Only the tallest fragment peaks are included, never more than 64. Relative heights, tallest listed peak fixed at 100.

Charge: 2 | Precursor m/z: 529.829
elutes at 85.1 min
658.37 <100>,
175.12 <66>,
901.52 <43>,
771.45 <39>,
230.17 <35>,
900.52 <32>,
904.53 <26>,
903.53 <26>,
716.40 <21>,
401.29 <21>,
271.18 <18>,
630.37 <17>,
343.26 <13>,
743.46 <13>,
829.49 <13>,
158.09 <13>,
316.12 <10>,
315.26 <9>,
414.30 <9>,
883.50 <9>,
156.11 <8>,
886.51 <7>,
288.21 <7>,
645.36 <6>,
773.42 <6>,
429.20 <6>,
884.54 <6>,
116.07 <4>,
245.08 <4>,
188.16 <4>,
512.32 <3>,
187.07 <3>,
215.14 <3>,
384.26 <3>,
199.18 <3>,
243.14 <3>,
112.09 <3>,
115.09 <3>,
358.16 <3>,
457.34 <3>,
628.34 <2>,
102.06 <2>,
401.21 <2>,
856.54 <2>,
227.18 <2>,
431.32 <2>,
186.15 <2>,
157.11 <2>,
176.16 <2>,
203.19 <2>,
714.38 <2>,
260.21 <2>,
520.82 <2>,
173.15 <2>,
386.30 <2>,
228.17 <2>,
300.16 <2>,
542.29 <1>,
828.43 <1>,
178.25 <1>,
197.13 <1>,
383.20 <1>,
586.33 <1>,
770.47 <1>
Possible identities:
1. [TMT6plex]-LADEILR (confidence 95%)
Elemental formula: C44[13C]4H84N11[15N]O14
Monoisotopic mass: 1057.6334 Da
Explained intensity: 68%
Measured neutral mass: 1057.643 Da
Fragment matches: 102.06 -> immonium E; 112.09 -> immonium R-NH3; 157.11 -> y1-H2O; 158.09 -> y1-NH3; 175.12 -> y1; 187.07 -> int AD; 199.18 -> int IL-CO; 215.14 -> int EI-CO; 227.18 -> int IL; 230.17 -> whole tag; 243.14 -> int EI; 245.08 -> int DE; 271.18 -> y2-NH3; 288.21 -> y2; 315.26 -> a1; 316.12 -> int ADE; 343.26 -> b1; 358.16 -> int DEI; 384.26 -> y3-NH3; 386.30 -> a2; 401.29 -> y3; 414.30 -> b2; 429.20 -> int ADEI; 512.32 -> y4-H2O; 520.82 -> p-H2O²⁺; 628.34 -> y5-NH3; 630.37 -> a4; 645.36 -> y5; 658.37 -> b4; 716.40 -> y6; 743.46 -> a5; 771.45 -> b5; 856.54 -> a6; 884.54 -> b6

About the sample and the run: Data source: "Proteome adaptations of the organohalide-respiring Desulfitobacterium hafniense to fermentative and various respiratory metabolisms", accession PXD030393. The sample under study is from Desulfitobacterium hafniense DCB-2. Sample details: strain: DCB-2; material: cells; extract: OFF-Gel peptide fraction; fraction: 01. Proteins were cut into peptides with trypsin. Acquisition details: instrument Orbitrap Fusion Lumos, fragmentation HCD.